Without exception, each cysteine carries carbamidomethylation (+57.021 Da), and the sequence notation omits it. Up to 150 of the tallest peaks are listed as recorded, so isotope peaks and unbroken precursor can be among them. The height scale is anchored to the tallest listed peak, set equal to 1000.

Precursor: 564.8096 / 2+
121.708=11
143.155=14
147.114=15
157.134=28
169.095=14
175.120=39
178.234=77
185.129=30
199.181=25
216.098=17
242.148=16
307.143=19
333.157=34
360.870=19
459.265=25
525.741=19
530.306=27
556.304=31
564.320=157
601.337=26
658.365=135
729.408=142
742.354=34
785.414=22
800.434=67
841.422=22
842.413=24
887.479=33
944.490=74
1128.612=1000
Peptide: LAGSAAGAAAAAAR
Match confidence: almost certain
Competing matches: nothing close
Mods: none | Formula: C46H81N17O16 | Monoisotopic mass: 1127.6047 Da | Precursor mass error: -0.1 ppm | Matched intensity: 77% | Bond coverage: 9 of 13 | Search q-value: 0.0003
Assigned peaks:
- 175.12: y1 +R
- 459.27: y5
- 530.31: y6 +A
- 601.34: y7 +A
- 658.37: y8 +G
- 729.41: y9 +A
- 800.43: y10 +A
- 887.48: y11 +S
- 944.49: y12 +G
- 185.13: b2 +LA
- 242.15: b3 +G
- 157.13: a2
- 556.30: precursor-17^2
- 1128.61: precursor
- 216.10: internal AGS

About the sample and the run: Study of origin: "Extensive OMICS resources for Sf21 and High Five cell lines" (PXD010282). The study's record names Spodoptera frugiperda and Trichoplusia ni. Sample details: strain: High Five; material: cells; extract: tryptic peptides, high pH reversed-phase prefractionated; method: MaxQuant Andromeda peak list, HCD FTMS. For digestion, trypsin was used. The peak lists were processed by MaxQuant, which moves fragments of known charge to their 1+ m/z.